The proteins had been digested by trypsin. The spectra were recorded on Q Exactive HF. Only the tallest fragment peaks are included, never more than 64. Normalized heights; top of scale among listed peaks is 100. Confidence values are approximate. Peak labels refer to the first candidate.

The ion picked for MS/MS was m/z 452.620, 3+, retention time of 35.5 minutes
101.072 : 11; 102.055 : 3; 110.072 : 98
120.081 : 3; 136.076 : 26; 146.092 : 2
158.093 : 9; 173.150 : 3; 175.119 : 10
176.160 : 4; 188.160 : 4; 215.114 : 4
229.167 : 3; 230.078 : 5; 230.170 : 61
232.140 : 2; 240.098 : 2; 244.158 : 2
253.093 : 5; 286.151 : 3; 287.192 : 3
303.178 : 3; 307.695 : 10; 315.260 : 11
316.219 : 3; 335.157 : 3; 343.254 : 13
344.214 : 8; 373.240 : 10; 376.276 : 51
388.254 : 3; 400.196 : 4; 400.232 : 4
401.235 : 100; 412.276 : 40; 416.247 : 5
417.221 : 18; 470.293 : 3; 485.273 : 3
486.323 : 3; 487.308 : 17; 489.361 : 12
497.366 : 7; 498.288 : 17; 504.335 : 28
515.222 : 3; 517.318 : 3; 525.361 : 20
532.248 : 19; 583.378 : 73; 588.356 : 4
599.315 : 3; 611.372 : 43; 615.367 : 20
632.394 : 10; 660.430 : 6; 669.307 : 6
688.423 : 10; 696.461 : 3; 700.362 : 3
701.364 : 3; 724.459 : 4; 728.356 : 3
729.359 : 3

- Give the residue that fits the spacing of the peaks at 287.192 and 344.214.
  The observed gap, 57.022, agrees with the residue mass of glycine (G), 57.021.

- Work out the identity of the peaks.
  376.28  y1 +K[+229.1629]
504.34  y2 +Q
632.39  y3 +Q
373.24  y4^2+ +L
287.19  b1 +[+229.1629]-G
344.21  b2 +G
401.24  b3 +G
498.29  b4 +P
611.37  b5 +I
724.46  b6 +L
486.32  y2-18
487.31  y2-17
244.16  y2-17^2+
615.37  y3-17
316.22  a2
470.29  a4
583.38  a5
696.46  a6
101.07  imm. Q
230.17  whole tag

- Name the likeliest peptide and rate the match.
  [+229.1629]-GGGPILQQK[+229.1629]
Certainty: 99%

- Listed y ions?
  y1, y2, y3 and y4.